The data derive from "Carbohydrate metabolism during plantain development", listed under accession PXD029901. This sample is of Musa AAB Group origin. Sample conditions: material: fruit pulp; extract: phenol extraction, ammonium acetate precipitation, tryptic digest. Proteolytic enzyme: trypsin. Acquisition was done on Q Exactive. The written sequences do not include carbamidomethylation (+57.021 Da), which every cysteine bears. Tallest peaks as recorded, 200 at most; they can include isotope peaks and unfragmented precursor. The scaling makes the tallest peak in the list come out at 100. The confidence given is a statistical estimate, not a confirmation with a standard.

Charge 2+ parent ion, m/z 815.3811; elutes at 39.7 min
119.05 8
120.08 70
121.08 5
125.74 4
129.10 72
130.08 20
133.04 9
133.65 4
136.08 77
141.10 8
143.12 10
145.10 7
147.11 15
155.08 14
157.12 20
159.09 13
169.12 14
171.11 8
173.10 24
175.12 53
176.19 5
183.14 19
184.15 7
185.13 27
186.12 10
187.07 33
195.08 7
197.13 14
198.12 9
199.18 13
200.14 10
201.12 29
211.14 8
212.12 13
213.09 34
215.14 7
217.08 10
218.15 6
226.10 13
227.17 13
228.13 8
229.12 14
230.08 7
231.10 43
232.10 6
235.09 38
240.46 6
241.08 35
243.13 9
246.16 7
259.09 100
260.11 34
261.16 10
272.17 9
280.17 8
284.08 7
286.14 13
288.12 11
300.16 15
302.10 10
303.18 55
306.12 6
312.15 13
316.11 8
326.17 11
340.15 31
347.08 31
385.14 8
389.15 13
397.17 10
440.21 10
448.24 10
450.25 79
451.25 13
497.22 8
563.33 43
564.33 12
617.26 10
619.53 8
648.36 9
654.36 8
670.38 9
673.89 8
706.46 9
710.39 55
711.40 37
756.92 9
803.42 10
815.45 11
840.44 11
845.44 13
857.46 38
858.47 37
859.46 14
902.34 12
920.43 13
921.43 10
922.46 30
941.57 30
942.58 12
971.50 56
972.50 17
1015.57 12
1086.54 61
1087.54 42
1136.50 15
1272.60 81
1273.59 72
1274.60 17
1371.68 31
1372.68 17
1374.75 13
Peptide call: EEVGEDNFFLFGAR (high)
Formula: C74H104N18O24
Mass error: +0.3 ppm
Observed mass: 1628.748 Da
Order taken from the database: G4-E5
Interpreted peaks: Imm-F at 120.08, Imm-F+i at 121.08, y1 at 175.12, int GE at 187.07, int EV-28 at 201.12, int EV at 229.12, int DN at 230.08, a2 at 231.10, a2+i at 232.10, b2-18 at 241.08, y2 at 246.16, b2 at 259.09, int FL at 261.16, int GED-18 at 284.08, int GED at 302.10, y3 at 303.18, b3-18 at 340.15, b4-18 at 397.17, y4 at 450.25, y4+i at 451.25, y5 at 563.33, y5+i at 564.33, y6 at 710.39, y6+i at 711.40, y7-17 at 840.44, y7 at 857.46, y7+i at 858.47, b8-18 at 902.34, y8 at 971.50, y8+i at 972.50, y9 at 1086.54, y9+i at 1087.54, y11 at 1272.60, y12 at 1371.68, y12+i at 1372.68